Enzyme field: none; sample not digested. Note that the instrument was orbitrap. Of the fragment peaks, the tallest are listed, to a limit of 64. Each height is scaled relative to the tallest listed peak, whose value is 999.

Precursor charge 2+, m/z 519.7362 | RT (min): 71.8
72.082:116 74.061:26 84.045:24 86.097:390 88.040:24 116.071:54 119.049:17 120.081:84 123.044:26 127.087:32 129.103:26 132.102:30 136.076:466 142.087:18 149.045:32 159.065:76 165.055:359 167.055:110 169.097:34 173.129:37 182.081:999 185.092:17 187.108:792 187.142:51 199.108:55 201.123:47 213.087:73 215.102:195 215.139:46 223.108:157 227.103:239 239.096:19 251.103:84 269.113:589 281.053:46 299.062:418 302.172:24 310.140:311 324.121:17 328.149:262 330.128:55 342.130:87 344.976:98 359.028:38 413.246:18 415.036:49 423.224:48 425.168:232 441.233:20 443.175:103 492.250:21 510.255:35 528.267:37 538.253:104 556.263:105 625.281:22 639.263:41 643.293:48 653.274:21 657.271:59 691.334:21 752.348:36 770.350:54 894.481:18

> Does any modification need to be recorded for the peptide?
No reportable modification.

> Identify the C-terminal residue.
Y, tyrosine.

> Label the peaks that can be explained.
y1 +Y 182.08; y2 +S 269.11; b2 +DV 215.10; b3 +D 330.13; b6 +PET 657.27; b7 +L 770.35; y2-H2O 251.10; y6-H2O 691.33; b6-H2O 639.26; b7-H2O 752.35; a1 88.04; a2 187.11; int(LS-CO) 173.13; int(DP-CO) 185.09; int(TL-CO) 187.14; int(PE-CO) 199.11; int(LS) 201.12; int(DP) 213.09; int(TL) 215.14; int(PE) 227.10; int(TLS) 302.17; int(PET-H2O) 310.14; int(PET) 328.15; int(DPE) 342.13; int(PETL) 441.23; int(DPET) 443.18; int(PETLS) 528.27; imm(V) 72.08; imm(T) 74.06; imm(E-H2O) 84.05; imm(L/I) 86.10; imm(Y) 136.08

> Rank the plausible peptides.
DVDPETLSY
Posterior probability: 99%
Other candidates: none in contention

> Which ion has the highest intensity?
At m/z 182.081 the ion is y1, which denotes the last residue (Y), charge 1+.

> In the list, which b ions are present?
b2, b3, b6 and b7.

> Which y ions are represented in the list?
y1 and y2.

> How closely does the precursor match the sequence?
Theoretical m/z = 519.7349, thus error = +2.4 ppm.